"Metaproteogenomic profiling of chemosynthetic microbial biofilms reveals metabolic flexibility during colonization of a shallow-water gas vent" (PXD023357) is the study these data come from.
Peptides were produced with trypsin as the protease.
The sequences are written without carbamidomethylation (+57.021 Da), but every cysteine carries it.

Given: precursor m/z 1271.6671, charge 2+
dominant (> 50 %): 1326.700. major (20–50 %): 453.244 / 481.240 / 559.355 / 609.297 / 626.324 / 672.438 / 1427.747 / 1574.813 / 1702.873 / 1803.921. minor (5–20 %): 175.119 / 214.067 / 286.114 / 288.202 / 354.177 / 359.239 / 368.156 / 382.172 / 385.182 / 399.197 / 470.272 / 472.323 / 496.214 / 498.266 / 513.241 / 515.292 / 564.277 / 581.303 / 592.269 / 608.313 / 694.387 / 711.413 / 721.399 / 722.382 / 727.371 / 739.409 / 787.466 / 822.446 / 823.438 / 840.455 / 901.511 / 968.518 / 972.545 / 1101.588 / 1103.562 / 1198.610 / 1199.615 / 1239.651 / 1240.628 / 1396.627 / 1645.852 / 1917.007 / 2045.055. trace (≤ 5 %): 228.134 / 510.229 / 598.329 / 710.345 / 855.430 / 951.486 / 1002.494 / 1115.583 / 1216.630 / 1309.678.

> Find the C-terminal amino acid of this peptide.
R, arginine.

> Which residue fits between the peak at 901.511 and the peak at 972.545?
A residue mass of 71.037, that of alanine (A), matches the observed gap of 71.034.

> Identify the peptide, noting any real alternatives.
IGGGNVQITGAFTPQEANDISIALR (99%)

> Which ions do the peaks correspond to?
y1 175.119
y2 288.202
y3 359.239
y4 472.323
y5 559.355
y6 672.438
y7 787.466
y8 901.511
y9 972.545
y10 1101.588
y12 1326.700
y13 1427.747
y14 1574.813
y15 1645.852
y16 1702.873
y17 1803.921
y18 1917.007
y19 2045.055
b3 228.134
b5 399.197
b6 498.266
b7 626.324
b8 739.409
b9 840.455
b11 968.518
b12 1115.583
b13 1216.630
y12-NH3 1309.678
b5-NH3 382.172
b6-NH3 481.240
b7-H2O 608.313
b7-NH3 609.297
b8-H2O 721.399
b8-NH3 722.382
b9-H2O 822.446
b11-NH3 951.486
b13-H2O 1198.610
a6 470.272
a7 598.329
a8 711.413
int. GGGN 286.114
b13-H2O isotope 1199.615

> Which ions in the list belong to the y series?
y1, y2, y3, y4, y5, y6, y7, y8, y9, y10, y12, y13, y14, y15, y16, y17, y18 and y19.

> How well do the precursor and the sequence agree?
The theoretical m/z is 1271.6666, which gives an error of +0.4 ppm.

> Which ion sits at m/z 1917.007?
That's y18 at m/z 1917.007, in other words the last 18 residues (ITGAFTPQEANDISIALR), charge 1+.

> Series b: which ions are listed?
b3, b5, b6, b7, b8, b9, b11, b12 and b13.